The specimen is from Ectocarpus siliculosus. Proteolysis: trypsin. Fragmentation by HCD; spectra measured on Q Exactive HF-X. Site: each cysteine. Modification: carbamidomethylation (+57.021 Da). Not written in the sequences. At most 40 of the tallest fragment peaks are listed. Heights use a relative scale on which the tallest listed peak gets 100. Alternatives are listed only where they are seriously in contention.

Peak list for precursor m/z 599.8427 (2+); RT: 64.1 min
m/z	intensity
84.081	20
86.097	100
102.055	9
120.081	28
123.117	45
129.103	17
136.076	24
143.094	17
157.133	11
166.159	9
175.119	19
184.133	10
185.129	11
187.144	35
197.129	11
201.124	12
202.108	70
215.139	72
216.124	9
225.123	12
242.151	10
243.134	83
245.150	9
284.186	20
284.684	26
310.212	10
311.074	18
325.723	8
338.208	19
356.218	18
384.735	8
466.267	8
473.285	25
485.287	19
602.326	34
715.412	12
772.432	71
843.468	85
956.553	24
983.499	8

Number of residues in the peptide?
Length: 11 residues.

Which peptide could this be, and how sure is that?
ELIAGLEGQLR, 99%

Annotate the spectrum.
175.119,y(1)
473.285,y(4)
602.326,y(5)
715.412,y(6)
772.432,y(7)
843.468,y(8)
956.553,y(9)
243.134,b(2)
356.218,b(3)
225.123,b(2)-H2O
338.208,b(3)-H2O
466.267,b(5)-H2O
102.055,a(1)
215.139,a(2)
157.133,int IA-CO
185.129,int IA
242.151,int QL
86.097,imm L/I

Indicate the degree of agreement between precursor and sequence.
Calc. m/z 599.8431, error -0.7 ppm.

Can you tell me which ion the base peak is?
m/z 86.097 is due to imm L/I, that is, the immonium ion of leucine or isoleucine.

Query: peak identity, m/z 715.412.
m/z 715.412 represents y(6), namely the last 6 residues (LEGQLR), charge 1+.